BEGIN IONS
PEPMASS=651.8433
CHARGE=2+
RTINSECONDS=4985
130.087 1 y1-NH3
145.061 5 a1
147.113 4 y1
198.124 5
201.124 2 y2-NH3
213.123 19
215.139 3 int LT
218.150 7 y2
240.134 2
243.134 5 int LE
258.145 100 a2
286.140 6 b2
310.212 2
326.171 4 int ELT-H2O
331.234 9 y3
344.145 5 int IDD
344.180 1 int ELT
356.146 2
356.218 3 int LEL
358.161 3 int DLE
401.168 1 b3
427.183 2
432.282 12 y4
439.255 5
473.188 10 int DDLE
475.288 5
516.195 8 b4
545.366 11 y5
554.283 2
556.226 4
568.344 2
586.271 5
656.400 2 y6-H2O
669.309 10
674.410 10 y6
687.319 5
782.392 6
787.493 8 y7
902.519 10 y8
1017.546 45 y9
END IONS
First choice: [Carbamidomethyl]-DIDDLELTLAK
Conf.: 65%
Measured neutral mass: 1301.672 Da

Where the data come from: Biological source: Mus musculus. Recorded for this sample: material: soleus muscle fiber sarcoplasm, laser-microdissected; extract: tryptic digest. Proteins were proteolysed with trypsin. MS/MS acquired on Q Exactive.